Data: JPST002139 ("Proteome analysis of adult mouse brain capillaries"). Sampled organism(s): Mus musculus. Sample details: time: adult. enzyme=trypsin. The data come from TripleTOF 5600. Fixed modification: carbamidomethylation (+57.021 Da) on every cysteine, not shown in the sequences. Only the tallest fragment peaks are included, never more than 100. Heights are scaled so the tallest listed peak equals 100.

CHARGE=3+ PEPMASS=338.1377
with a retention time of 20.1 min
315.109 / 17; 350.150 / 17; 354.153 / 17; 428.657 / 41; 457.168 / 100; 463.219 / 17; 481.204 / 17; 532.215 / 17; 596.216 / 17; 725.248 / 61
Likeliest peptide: VGMEDMGHH (99%)
Calculated monoisotopic mass: 1011.3902 Da
Mass error: +1.0 ppm
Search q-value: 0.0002
Measured neutral mass: 1011.391 Da
Stretches of unproven order: M3-E4, M6-H9
Peak assignments:
  428.66 y7++
  457.17 y8++
  481.20 y4
  532.22 b5
  596.22 y5